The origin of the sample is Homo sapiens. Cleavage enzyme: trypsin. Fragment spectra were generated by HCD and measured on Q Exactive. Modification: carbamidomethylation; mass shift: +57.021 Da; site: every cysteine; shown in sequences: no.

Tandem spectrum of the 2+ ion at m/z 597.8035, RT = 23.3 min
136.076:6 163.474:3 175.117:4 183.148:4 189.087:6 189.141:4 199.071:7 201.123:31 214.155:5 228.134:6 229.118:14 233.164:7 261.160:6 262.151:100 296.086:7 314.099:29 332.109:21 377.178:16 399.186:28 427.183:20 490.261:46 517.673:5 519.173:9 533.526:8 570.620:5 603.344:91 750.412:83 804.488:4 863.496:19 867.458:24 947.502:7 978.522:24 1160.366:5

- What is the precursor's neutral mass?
  The value is 1193.592 Da, the product of (m/z − 1.00728) and 2.

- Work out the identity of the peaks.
  - y1, 175.117
- a2, 189.087
- b2-18, 199.071
- int(DL-28), 201.123
- int(DL), 229.118
- int(LF-28), 233.164
- int(LF), 261.160
- y2, 262.151
- b3-18, 314.099
- b3, 332.109
- y3, 377.178
- b4-18, 427.183
- y4, 490.261
- y5, 603.344
- y6, 750.412
- y7, 863.496
- y8, 978.522

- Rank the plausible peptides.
  ESDLFLLDSR
Confidence: secure

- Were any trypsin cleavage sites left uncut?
  None present.

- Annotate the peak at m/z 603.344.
  For m/z 603.344, the assignment is y5: the last 5 residues (LLDSR), charge 1+.

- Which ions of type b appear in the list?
  b3.